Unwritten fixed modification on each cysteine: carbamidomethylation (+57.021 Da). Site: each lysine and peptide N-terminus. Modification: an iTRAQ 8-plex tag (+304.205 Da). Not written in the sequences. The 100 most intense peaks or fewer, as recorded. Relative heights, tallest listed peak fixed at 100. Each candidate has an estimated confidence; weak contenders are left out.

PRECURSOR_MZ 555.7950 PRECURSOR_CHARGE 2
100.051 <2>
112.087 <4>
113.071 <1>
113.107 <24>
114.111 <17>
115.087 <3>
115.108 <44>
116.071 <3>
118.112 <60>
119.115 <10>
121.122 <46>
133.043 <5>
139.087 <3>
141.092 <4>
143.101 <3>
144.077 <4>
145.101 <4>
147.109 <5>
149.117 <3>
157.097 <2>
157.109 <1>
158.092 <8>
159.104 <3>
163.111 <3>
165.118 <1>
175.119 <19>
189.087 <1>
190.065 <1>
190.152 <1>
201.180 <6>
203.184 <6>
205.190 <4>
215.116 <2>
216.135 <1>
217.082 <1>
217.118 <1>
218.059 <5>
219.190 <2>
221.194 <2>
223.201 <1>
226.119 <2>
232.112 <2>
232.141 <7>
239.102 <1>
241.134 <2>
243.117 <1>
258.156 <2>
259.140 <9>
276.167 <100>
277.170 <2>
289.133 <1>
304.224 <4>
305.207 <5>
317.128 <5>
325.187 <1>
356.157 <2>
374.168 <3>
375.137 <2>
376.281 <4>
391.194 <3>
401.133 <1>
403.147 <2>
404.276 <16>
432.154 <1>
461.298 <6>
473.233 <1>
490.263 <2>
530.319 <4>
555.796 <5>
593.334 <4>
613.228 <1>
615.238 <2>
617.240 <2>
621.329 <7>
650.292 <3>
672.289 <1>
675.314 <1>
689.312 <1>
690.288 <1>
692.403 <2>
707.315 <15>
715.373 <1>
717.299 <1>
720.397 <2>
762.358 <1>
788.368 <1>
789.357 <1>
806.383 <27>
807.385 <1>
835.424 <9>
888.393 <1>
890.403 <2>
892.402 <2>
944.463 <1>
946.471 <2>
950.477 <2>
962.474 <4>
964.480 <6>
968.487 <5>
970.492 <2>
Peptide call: VGCVDTR (secure)
Chemical formula: C38[13C]7H79N14[15N]O15S
Calculated monoisotopic mass: 1109.5806 Da
Share of listed intensity explained: 72%
Backbone bonds with an ion: 6 of 6
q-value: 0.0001
Neutral mass: 1109.575 Da
Residues the ladder does not order: none
Annotated peaks: immonium R-NH3 112.087, reporter 113.107, reporter 114.111, reporter 115.108, reporter 118.112, reporter 119.115, reporter 121.122, immonium C(cam) 133.043, y1-H2O 157.109, y1-NH3 158.092, y1 175.119, internal-DT-CO 189.087, internal-GC-CO 190.065, internal-DT 217.082, internal-GC 218.059, y2-H2O 258.156, y2-NH3 259.140, y2 276.167, y2 isotope 277.170, internal-GCV 317.128, y3-NH3 374.168, a1 376.281, y3 391.194, b1 404.276, internal-GCVD 432.154, b2 461.298, y4-NH3 473.233, y4 490.263, precursor++ 555.796, a3 593.334, b3 621.329, y5 650.292, y6-H2O 689.312, y6-NH3 690.288, a4 692.403, y6 707.315, b4 720.397, b5 835.424

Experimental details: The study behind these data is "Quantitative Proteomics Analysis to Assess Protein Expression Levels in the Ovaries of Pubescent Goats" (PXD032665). The sample was obtained from Capra hircus. Conditions of this sample: strain: Anhui white goat; material: ovary; itraq mix: prepubertal and pubertal ovaries. The proteins underwent trypsin digestion. Instrument: Q Exactive HF.